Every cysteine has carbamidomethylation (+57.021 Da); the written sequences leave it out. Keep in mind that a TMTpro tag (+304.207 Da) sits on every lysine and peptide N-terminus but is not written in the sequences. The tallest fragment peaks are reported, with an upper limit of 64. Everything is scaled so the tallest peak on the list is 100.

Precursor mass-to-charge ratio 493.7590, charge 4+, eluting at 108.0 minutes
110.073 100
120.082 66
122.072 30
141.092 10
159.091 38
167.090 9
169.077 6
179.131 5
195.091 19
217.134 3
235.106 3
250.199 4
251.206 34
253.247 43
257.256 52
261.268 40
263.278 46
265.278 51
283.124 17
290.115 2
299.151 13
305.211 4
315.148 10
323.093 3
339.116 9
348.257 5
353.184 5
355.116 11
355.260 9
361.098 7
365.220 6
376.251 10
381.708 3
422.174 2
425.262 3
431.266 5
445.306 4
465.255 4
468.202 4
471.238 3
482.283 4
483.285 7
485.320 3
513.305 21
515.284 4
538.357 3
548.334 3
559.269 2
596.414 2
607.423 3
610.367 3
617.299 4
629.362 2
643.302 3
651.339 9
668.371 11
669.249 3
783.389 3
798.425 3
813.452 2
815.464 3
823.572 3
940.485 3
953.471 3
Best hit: AHPFFEGVDWGHIR (prob. 99%)
Modified residues: only the fixed ones
Calculated monoisotopic mass: 1971.0076 Da
Explained intensity: 33%
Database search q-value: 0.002
Protein match: non-specific serine/threonine protein kinase (Stk38l, G3I0W5)
Position in protein: 379-392
Annotated peaks: [(110.073, "imm(H)"), (120.082, "imm(F)"), (159.091, "imm(W)"), (348.257, "a1"), (376.251, "b1"), (425.262, "y3"), (465.255, "y4-NH3"), (482.283, "y4"), (485.320, "a2"), (513.305, "b2"), (610.367, "b3"), (651.339, "y5-NH3"), (783.389, "y6")]

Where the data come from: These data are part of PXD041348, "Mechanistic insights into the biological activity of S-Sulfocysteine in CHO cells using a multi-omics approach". Sample source (organism): Cricetulus griseus. Sample conditions: run type: fraction series; strain: CHO-K1 GS; material: cells; extract: tryptic peptides, high pH reversed-phase fraction; fraction: fraction 4. Proteins were subjected to digestion with trypsin. The spectra were recorded on timsTOF Pro.